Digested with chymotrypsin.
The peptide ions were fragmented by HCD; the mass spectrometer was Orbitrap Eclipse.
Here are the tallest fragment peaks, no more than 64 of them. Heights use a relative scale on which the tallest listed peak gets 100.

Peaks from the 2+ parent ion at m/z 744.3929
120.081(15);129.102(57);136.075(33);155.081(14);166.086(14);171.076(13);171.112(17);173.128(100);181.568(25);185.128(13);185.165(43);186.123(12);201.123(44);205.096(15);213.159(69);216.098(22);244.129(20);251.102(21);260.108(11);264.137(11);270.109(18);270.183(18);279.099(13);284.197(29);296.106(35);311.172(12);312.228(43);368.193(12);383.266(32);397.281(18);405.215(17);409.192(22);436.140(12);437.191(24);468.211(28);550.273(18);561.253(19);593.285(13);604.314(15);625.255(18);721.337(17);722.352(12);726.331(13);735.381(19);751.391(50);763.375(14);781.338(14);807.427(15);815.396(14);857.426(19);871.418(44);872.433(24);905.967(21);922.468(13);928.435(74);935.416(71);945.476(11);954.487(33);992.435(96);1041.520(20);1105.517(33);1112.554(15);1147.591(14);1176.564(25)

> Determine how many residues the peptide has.
Residue count: 15.

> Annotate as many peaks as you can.
129.102,y1-H2O
185.165,a2
213.159,b2
244.129,internal-GVS
270.183,internal-VVA
284.197,internal-VAL
311.172,internal-PGGV
312.228,b3
383.266,b4
468.211,y9²⁺
561.253,y5-CH4SO
625.255,y5
735.381,precursor-H2O²⁺
781.338,y7
871.418,y9-CH4SO
928.435,y10-CH4SO
935.416,y9
992.435,y10
1041.520,y11-CH4SO
1105.517,y11
1112.554,y12-CH4SO
1176.564,y12

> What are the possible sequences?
{"LVVALGPGGVSM[Oxidation]DEK": "confident"}

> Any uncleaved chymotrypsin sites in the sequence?
Yes, 2; the enzyme did not cut after L1 and L5.